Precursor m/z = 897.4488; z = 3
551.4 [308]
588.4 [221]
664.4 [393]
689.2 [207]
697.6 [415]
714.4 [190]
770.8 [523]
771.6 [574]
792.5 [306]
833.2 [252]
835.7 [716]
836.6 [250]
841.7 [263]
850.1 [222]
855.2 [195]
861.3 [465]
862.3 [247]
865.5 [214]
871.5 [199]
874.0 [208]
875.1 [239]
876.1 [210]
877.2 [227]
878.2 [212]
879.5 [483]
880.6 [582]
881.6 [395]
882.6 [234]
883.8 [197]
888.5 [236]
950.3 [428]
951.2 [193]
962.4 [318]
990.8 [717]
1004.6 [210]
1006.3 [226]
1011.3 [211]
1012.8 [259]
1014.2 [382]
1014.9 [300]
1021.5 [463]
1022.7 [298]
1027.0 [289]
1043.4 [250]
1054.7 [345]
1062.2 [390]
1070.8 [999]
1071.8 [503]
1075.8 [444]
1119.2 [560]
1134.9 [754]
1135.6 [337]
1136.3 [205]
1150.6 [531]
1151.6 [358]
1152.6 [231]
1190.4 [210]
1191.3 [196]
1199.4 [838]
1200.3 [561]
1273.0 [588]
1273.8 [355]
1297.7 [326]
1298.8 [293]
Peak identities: 551.4 -> y4, 664.4 -> y5 +I, 792.5 -> y6 +Q, 1021.5 -> y8 +QT, 1150.6 -> y9 +E, 1297.7 -> y10 +F, 588.4 -> b11(2+), 697.6 -> b13(2+) +SM, 770.8 -> b14(2+) +F, 835.7 -> b15(2+) +E, 950.3 -> b17(2+) +QT, 1014.2 -> b18(2+) +Q, 1070.8 -> b19(2+) +I, 1134.9 -> b20(2+) +Q, 1199.4 -> b21(2+) +E, 1273.0 -> b22(2+) +F, 1022.7 -> y8 13C, 1151.6 -> y9 13C, 1298.8 -> y10 13C
Top hit: KRLEGGSSNVFSMFEQTQIQEFK
P(correct): 0.99
Lower-ranked matches: none
Mods: none; Molecular formula: C118H184N32O38S; Matched intensity: 40%; Backbone bonds with an ion: 10 of 22; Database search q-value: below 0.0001

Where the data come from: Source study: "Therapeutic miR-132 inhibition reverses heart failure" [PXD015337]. Species sampled: Rattus norvegicus. Sample conditions: material: neonatal rat cardiomyocytes, membrane protein fraction. Peptides were generated by digestion with trypsin. MS/MS acquired on Orbitrap Fusion Lumos. Fragment m/z values are accurate only to about 0.5.